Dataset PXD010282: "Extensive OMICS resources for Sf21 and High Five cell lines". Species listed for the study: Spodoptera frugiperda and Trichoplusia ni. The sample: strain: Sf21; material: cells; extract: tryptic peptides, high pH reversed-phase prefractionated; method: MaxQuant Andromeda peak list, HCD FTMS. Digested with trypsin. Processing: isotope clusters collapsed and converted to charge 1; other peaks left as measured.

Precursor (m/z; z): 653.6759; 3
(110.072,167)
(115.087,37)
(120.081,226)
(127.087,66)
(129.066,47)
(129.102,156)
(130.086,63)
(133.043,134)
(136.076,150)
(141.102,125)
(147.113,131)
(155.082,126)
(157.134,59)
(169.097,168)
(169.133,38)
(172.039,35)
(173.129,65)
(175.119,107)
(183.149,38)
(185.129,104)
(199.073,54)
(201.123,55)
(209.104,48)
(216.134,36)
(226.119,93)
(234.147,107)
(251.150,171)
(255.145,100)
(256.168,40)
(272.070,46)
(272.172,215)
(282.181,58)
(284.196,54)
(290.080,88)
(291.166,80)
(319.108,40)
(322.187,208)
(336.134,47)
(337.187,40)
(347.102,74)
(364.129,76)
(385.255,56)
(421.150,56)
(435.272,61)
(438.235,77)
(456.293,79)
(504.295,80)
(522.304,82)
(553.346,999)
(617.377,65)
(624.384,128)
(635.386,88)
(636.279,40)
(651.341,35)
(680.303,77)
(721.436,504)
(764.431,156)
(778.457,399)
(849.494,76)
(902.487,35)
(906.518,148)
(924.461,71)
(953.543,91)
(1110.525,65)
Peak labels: 175.119 is y1 +R; 272.172 is y2 +P; 385.255 is y3 +I; 456.293 is y4 +A; 553.346 is y5 +P; 624.384 is y6 +A; 721.436 is y7 +P; 778.457 is y8 +G; 849.494 is y9 +A; 906.518 is y10 +G; 251.150 is b2 +LH; 322.187 is b3 +A; 435.272 is b4 +L; 522.304 is b5 +S; 635.386 is b6 +L; 764.431 is b7 +E; 924.461 is b8 +C(cam); 1110.525 is b10 +EG; 255.145 is y2-17; 504.295 is b5-18; 617.377 is b6-18; 127.087 is internal GP-28; 129.066 is internal GA; 141.102 is internal PA-28; 155.082 is internal GP; 157.134 is internal AL-28; 169.097 is internal PA; 173.129 is internal LS-28; 185.129 is internal AL; 201.123 is internal LS; 209.104 is internal HA; 226.119 is internal AGP; 272.070 is internal EC(cam)-18; 282.181 is internal PAI; 290.080 is internal EC(cam); 337.187 is internal PAPA; 347.102 is internal C(cam)EG; 110.072 is imm. H; 133.043 is imm. C(cam)
Best match: LHALSLEC(cam)EGAGPAPAIPR
Confidence in the match: 0.99
PTMs: carbamidomethylation on C8
Elemental formula: C85H139N25O26S
Calculated mass: 1958.0044 Da
Precursor error: +0.8 ppm
Intensity explained: 75%
Bond coverage: 17 of 18
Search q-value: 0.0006
Stretches of unproven order: L1-H2